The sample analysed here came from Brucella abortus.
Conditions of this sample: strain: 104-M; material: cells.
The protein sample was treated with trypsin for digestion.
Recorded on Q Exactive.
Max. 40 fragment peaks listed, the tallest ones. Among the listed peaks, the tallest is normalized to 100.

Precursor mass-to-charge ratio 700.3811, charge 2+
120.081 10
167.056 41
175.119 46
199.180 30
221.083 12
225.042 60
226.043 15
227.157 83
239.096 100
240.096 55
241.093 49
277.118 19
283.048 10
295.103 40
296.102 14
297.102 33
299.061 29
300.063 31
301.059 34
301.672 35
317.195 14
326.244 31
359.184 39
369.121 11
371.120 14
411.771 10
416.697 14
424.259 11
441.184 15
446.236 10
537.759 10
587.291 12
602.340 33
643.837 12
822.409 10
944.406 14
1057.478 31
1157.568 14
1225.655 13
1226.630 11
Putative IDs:
1. ILVIEDDREAAR (almost certain, 99%)
Calculated mass: 1398.7467 Da
Share of listed intensity explained: 29%
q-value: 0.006
Taxon: Brucella abortus
Measured neutral mass: 1398.748 Da
Stretches of unproven order: I4-E5
Annotation: {"175.119": "y1", "359.184": "y6++", "602.340": "y5", "326.244": "b3", "1057.478": "y9-NH3", "199.180": "a2", "317.195": "y3", "416.697": "y7++", "944.406": "y8-NH3", "1225.655": "b11", "587.291": "y10++", "643.837": "y11++", "446.236": "y4", "537.759": "y9++"}